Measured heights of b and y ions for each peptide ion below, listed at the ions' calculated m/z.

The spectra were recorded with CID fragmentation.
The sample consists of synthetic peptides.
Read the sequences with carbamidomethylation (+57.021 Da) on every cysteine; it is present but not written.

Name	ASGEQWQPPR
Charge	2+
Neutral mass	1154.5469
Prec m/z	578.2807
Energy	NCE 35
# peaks
175.119 [2%] y1
272.172 [2%] y2
345.140 [3%] b4
369.224 [100%] y3
406.214 [2%] y6++
473.199 [6%] b5
497.283 [17%] y4
499.246 [5%] y8++
542.762 [2%] y9++
659.278 [9%] b6
683.362 [13%] y5
787.337 [53%] b7
811.421 [8%] y6
884.390 [1%] b8
981.442 [1%] b9
997.485 [1%] y8

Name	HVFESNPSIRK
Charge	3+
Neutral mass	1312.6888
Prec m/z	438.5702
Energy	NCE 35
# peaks
147.113 [2%] y1
237.135 [37%] b2
257.126 [2%] b4++
300.695 [87%] y5++
303.214 [4%] y2
357.664 [7%] b6++
384.203 [15%] b3
401.233 [33%] y7++
406.190 [3%] b7++
416.298 [20%] y3
465.754 [3%] y8++
503.330 [20%] y4
513.246 [39%] b4
539.288 [90%] y9++
584.299 [10%] b10++
588.822 [24%] y10++
600.383 [100%] y5
714.321 [29%] b6
801.458 [2%] y7

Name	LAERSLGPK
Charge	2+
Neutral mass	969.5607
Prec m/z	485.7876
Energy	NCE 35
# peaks
147.113 [4%] y1
185.128 [12%] b2
244.166 [25%] y2
301.187 [33%] y3
314.171 [3%] b3
329.206 [32%] y6++
335.698 [3%] b6++
364.208 [2%] b7++
393.727 [11%] y7++
412.735 [5%] b8++
414.271 [11%] y4
429.246 [60%] y8++
470.272 [18%] b4
501.303 [13%] y5
557.304 [11%] b5
657.404 [17%] y6
670.388 [42%] b6
727.410 [100%] b7
786.447 [27%] y7
824.462 [5%] b8
857.484 [17%] y8

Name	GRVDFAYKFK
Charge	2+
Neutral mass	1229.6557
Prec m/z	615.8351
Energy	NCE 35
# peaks
294.181 [31%] y2
313.198 [3%] b3
328.692 [2%] y5++
402.226 [2%] y6++
405.201 [3%] b7++
422.276 [7%] y3
428.225 [43%] b4
459.740 [6%] y7++
469.248 [10%] b8++
509.274 [4%] y8++
542.782 [100%] b9++
575.294 [10%] b5
585.340 [24%] y4
587.324 [34%] y9++
646.331 [19%] b6
656.377 [4%] y5
803.445 [27%] y6
809.394 [52%] b7
918.472 [3%] y7
937.489 [90%] b8
1017.540 [5%] y8
1084.557 [14%] b9

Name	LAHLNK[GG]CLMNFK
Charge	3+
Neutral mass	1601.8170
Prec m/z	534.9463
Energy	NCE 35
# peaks
185.128 [11%] b2
218.139 [3%] b4++
270.136 [3%] y4++
275.161 [5%] b5++
294.181 [17%] y2
322.187 [20%] b3
326.678 [5%] y5++
396.230 [30%] b6++
406.693 [20%] y6++
408.224 [31%] y3
435.271 [31%] b4
476.245 [47%] b7++
527.762 [17%] y7++
539.265 [17%] y4
549.314 [25%] b5
584.784 [30%] y8++
598.307 [25%] b9++
641.326 [39%] y9++
652.349 [84%] y5
655.329 [22%] b10++
709.855 [100%] y10++
728.863 [20%] b11++
745.374 [55%] y11++
791.452 [9%] b6
812.379 [37%] y6
951.483 [2%] b7

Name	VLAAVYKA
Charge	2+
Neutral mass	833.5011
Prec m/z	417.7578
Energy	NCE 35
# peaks
213.160 [43%] b2
218.150 [2%] y2
284.197 [11%] b3
311.682 [2%] y6++
355.234 [10%] b4
368.224 [2%] y7++
373.234 [75%] b7++
381.213 [14%] y3
454.302 [13%] b5
480.282 [15%] y4
551.319 [17%] y5
617.366 [11%] b6
622.356 [100%] y6
735.440 [5%] y7
745.461 [10%] b7

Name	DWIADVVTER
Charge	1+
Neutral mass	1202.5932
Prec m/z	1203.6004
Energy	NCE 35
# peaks
486.235 [1%] b4
603.346 [32%] y5
700.330 [3%] b6
718.373 [2%] y6
799.398 [1%] b7
902.494 [1%] y8
1088.573 [100%] y9

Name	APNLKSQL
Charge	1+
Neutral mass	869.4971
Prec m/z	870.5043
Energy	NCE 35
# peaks
283.140 [8%] b3
347.193 [2%] y3
396.224 [60%] b4
475.287 [30%] y4
524.319 [85%] b5
588.372 [30%] y5
611.351 [52%] b6
702.414 [34%] y6
739.410 [100%] b7
799.467 [9%] y7